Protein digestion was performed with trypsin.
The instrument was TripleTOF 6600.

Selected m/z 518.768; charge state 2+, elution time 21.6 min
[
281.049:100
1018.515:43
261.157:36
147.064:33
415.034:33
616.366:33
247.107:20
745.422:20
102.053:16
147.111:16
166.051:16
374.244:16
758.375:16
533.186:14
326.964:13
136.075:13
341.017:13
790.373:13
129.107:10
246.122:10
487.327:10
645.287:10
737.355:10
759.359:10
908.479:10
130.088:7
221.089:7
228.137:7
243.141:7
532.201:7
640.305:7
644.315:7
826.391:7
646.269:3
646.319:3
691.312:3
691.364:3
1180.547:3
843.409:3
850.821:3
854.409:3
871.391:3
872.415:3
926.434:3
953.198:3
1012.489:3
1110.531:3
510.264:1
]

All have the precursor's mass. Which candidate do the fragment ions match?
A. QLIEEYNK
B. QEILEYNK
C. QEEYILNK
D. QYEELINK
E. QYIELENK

D; QYEELINK. b and y ion matches: 3 for A, 3 for B, 5 for C, 7 for D and 4 for E.

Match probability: 0.99
Fragment matches: 130.088 -> y1-NH3; 136.075 -> imm Y; 147.111 -> y1; 261.157 -> y2; 374.244 -> y3; 487.327 -> y4; 510.264 -> p-NH3++; 532.201 -> b4-H2O; 533.186 -> b4-NH3; 616.366 -> y5; 645.287 -> b5-H2O; 646.269 -> b5-NH3; 745.422 -> y6; 758.375 -> b6-H2O; 759.359 -> b6-NH3; 872.415 -> b7-H2O; 908.479 -> y7